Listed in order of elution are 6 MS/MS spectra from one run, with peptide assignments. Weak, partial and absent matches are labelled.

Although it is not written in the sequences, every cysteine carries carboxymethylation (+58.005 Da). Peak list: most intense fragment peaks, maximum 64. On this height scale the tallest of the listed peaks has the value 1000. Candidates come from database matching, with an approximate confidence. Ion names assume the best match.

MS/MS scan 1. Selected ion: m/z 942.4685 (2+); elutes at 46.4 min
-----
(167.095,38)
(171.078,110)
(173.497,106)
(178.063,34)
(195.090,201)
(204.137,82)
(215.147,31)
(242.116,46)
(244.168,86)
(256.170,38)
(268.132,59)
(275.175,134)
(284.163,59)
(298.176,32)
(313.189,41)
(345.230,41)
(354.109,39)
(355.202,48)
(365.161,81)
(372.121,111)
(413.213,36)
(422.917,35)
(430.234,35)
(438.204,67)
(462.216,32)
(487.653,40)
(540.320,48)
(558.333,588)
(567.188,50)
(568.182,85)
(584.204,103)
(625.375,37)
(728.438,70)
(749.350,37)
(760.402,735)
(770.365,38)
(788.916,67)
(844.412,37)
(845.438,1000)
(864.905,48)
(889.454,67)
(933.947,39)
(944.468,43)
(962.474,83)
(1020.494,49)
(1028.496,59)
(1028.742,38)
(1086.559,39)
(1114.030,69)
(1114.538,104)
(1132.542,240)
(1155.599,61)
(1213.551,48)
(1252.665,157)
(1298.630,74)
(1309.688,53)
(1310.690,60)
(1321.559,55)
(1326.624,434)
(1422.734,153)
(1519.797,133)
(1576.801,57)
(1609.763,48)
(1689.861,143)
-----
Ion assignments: 204.137 is y2 +GK, 275.175 is y3 +A, 558.333 is y6 +P(ox)GL, 728.438 is y8 +GL, 1155.599 is y12, 1252.665 is y13 +P, 1309.688 is y14 +G, 1422.734 is y15 +P(ox), 1519.797 is y16 +P, 760.402 is y16^2+, 1576.801 is y17 +G, 788.916 is y17^2+, 1689.861 is y18 +P(ox), 845.438 is y18^2+, 195.090 is b2 +GH, 365.161 is b4 +P(ox)G, 462.216 is b5 +P, 1213.551 is b13, 1326.624 is b14 +L, 1609.763 is b17 +P(ox)GL, 167.095 is a2, 1298.630 is a14, 171.078 is P(ox)G internal, 268.132 is P(ox)GP internal, 284.163 is GLP(ox) internal, 355.202 is P(ox)GLA internal, 438.204 is P(ox)GPP(ox)G internal, 1310.690 is y14 M+1
Suggested sequence: GHP(ox)GPP(ox)GPP(ox)GEQGLP(ox)GLAGK
Confidence: 75%

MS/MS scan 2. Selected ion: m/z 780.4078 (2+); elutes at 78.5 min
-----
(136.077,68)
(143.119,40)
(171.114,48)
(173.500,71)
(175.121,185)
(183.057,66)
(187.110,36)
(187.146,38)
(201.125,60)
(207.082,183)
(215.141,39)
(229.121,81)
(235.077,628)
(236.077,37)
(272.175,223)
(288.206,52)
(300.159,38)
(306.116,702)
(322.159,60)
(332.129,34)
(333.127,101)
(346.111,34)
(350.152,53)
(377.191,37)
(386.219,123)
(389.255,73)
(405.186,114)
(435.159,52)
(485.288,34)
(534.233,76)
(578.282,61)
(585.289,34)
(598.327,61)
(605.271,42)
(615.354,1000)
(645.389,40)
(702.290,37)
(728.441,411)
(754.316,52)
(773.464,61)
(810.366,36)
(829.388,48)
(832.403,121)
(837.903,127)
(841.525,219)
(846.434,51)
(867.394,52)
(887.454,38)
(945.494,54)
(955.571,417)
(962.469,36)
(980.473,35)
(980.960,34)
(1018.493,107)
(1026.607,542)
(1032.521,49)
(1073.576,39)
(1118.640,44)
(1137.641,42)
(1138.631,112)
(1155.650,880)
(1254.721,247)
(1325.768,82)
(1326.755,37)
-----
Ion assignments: 175.121 is y1 +R, 288.206 is y2 +L, 389.255 is y3 +T, 615.354 is y5 +PE, 728.441 is y6 +L, 841.525 is y7 +L, 955.571 is y8 +N, 1026.607 is y9 +A, 1155.650 is y10 +E, 1254.721 is y11 +V, 1325.768 is y12 +A, 235.077 is b2 +M(diox)A, 306.116 is b3 +A, 405.186 is b4 +V, 534.233 is b5 +E, 605.271 is b6 +A, 832.403 is b8 +NL, 598.327 is y5-NH3, 1137.641 is y10-H2O, 1138.631 is y10-NH3, 702.290 is b7-NH3, 207.082 is a2, 377.191 is a4, 143.119 is AV-CO internal, 171.114 is AV internal, 187.146 is TL-CO internal, 201.125 is VE-CO internal, 215.141 is TL internal, 229.121 is VE internal, 300.159 is AVE internal
Suggested sequence: M(diox)AAVEANLLPETLR
Confidence: 85%

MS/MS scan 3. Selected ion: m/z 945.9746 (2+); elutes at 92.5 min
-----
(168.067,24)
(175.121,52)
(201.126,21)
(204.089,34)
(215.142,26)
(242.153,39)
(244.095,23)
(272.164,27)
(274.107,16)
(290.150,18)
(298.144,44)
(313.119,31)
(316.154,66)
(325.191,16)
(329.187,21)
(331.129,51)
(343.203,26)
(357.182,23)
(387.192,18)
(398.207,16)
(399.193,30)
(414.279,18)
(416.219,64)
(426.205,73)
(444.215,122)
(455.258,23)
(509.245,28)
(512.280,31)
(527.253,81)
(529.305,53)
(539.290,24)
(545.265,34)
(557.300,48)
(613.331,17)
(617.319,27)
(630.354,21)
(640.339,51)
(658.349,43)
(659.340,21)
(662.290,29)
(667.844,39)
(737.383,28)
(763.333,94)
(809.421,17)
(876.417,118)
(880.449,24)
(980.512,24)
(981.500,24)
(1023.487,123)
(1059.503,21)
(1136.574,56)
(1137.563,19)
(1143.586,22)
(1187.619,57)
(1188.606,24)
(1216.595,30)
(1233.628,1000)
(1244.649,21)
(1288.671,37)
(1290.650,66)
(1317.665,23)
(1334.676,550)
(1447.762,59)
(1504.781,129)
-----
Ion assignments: 175.121 is y1 +R, 290.150 is y2 +D, 763.333 is y6, 876.417 is y7 +L, 1023.487 is y8 +F, 1136.574 is y9 +L, 1233.628 is y10 +P, 617.319 is y10^2+, 1334.676 is y11 +T, 667.844 is y11^2+, 1447.762 is y12 +I, 1504.781 is y13 +G, 201.126 is b2 +LS, 316.154 is b3 +D, 387.192 is b4 +A, 444.215 is b5 +G, 557.300 is b6 +I, 658.349 is b7 +T, 1216.595 is y10-NH3, 298.144 is b3-H2O, 426.205 is b5-H2O, 539.290 is b6-H2O, 640.339 is b7-H2O, 416.219 is a5, 529.305 is a6, 630.354 is a7, 215.142 is IT internal, 242.153 is AGI internal, 244.095 is S(fo)Q internal, 272.164 is GIT internal, 274.107 is SDA internal, 331.129 is SDAG internal, 343.203 is AGIT internal, 357.182 is DAGI internal
Suggested sequence: LSDAGITPLFLTS(fo)QEDR
Confidence: 85%

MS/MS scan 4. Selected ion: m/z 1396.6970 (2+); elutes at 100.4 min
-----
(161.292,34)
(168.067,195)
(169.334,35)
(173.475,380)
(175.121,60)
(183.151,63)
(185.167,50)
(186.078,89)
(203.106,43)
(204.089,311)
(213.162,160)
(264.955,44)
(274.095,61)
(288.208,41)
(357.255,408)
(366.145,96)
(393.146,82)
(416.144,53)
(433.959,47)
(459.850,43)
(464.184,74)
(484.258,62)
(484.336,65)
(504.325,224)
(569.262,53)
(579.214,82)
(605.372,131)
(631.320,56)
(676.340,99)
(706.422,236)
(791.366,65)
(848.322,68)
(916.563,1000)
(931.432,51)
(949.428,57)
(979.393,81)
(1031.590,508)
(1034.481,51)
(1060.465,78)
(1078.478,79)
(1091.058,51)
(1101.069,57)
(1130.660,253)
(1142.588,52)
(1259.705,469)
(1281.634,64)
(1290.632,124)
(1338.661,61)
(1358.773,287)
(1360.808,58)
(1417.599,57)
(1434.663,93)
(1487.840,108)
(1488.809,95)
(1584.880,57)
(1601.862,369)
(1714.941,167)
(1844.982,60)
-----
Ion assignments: 357.255 is y3 +PLK, 504.325 is y4 +F, 605.372 is y5 +T, 706.422 is y6 +T, 916.563 is y8 +PI, 1031.590 is y9 +D, 1130.660 is y10 +V, 1259.705 is y11 +E, 1358.773 is y12 +V, 1601.862 is y14 +NE, 1714.941 is y15 +I, 1290.632 is y23^2+, 213.162 is b2 +IV, 676.340 is b6, 791.366 is b7 +D, 949.428 is b9 +GT, 1078.478 is b10 +E, 1434.663 is b13 +INE, 1142.588 is y21-H2O^2+, 1281.634 is y23-H2O^2+, 931.432 is b9-H2O, 1060.465 is b10-H2O, 185.167 is a2, 203.106 is TT internal, 393.146 is YN(deam)N internal, 416.144 is N(deam)NAD internal, 464.184 is YN(deam)NA internal
Suggested sequence: IVYN(deam)NADGTEINEVEVDPITTFPLK
Confidence: 55%
Could also be: IVYNN(deam)ADGTEINEVEVDPITTFPLK, 40%
Localization is not certain.

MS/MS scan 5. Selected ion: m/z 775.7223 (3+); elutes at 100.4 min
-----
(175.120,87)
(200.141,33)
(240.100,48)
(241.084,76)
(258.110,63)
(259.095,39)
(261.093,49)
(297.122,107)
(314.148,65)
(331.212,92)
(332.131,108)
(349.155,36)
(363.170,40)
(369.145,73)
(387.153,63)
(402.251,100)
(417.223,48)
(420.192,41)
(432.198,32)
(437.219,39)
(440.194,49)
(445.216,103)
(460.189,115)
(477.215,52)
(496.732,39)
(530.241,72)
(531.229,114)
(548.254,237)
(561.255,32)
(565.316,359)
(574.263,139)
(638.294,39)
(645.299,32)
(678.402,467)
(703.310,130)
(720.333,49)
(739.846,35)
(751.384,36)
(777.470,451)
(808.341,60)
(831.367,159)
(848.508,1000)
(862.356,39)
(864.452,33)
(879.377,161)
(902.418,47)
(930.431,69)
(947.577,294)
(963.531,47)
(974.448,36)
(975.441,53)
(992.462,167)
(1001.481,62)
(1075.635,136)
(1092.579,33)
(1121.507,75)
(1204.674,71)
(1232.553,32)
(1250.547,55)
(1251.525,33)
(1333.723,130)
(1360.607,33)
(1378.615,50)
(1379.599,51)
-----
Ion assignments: 175.120 is y1 +R, 331.212 is y3 +GV, 402.251 is y4 +A, 565.316 is y5 +Y, 678.402 is y6 +I, 777.470 is y7 +V, 848.508 is y8 +A, 947.577 is y9 +V, 1075.635 is y10 +Q, 1204.674 is y11 +E, 1333.723 is y12 +E, 314.148 is b3 +QGQ, 477.215 is b4 +Y, 548.254 is b5 +A, 808.341 is b7 +PM(diox), 879.377 is b8 +A, 992.462 is b9 +I, 1121.507 is b10 +E, 1250.547 is b11 +E, 1378.615 is b12 +Q, 297.122 is b3-NH3, 460.189 is b4-NH3, 530.241 is b5-H2O, 531.229 is b5-NH3, 862.356 is b8-NH3, 974.448 is b9-H2O, 975.441 is b9-NH3, 1360.607 is b12-H2O, 240.100 is EQ-H2O internal, 241.084 is EE-H2O internal, 258.110 is EQ internal, 259.095 is EE internal, 261.093 is PM(diox) internal, 332.131 is APM(diox) internal, 349.155 is GQY internal, 363.170 is QYA internal, 369.145 is EEQ-H2O internal, 387.153 is EEQ internal, 420.192 is GQYA internal, 445.216 is PM(diox)AI internal, 574.263 is PM(diox)AIE internal, 703.310 is PM(diox)AIEE internal
Suggested sequence: QGQYAPM(diox)AIEEQVAVIYAGVR
Confidence: 90%

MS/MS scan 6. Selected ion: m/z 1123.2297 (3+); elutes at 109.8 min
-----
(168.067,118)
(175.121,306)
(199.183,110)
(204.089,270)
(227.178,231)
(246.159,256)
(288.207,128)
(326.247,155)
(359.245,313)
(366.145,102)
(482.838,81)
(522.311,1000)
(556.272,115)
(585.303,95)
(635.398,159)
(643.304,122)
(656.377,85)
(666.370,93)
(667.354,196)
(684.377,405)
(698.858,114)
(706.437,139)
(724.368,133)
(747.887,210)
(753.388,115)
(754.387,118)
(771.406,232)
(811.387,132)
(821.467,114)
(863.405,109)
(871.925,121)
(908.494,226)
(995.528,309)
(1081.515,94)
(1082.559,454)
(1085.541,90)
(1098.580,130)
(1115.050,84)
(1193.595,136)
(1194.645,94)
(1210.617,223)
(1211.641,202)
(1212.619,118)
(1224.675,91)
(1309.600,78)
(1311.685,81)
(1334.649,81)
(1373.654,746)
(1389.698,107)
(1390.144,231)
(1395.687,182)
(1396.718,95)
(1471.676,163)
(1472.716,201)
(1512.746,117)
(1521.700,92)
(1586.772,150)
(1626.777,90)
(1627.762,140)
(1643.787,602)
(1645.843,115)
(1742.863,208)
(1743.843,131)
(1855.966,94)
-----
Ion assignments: 175.121 is y1 +R, 246.159 is y2 +A, 359.245 is y3 +L, 522.311 is y4 +Y, 635.398 is y5 +I, 706.437 is y6 +A, 821.467 is y7 +D, 908.494 is y8 +S, 995.528 is y9 +S, 1082.559 is y10 +S, 1210.617 is y11 +Q, 1373.654 is y12 +M(diox), 1472.716 is y13 +V, 1586.772 is y14 +N, 1643.787 is y15 +G, 1742.863 is y16 +V, 871.925 is y16^2+, 1855.966 is y17 +I, 585.303 is b7, 684.377 is b8 +V, 771.406 is b9 +S, 1211.641 is b13, 1512.746 is b16 +DSV, 1193.595 is y11-NH3, 1626.777 is y15-NH3, 863.405 is y16-NH3^2+, 666.370 is b8-H2O, 667.354 is b8-NH3, 753.388 is b9-H2O, 754.387 is b9-NH3, 1081.515 is b12-NH3, 1395.687 is b15-H2O, 656.377 is a8, 556.272 is PETID internal, 643.304 is PETIDS internal
Suggested sequence: AALSAGNVSPETIDSVIVGNVM(diox)QSSSDAIYLAR
Confidence: 90%

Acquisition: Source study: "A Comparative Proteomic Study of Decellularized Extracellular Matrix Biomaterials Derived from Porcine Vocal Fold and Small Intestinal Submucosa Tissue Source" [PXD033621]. Species: Sus scrofa. Vocal fold dECM made by NaCl lysis, nuclease and isopropanol washes, then cryomilling. Lysates run as a single stacking gel band, reduced with DTT, alkylated with iodoacetic acid, trypsin digested. Nano-LC C18 3 h gradient, Orbitrap Fusion, HCD top speed. The digestion used trypsin. The mass spectrometer was Orbitrap Fusion.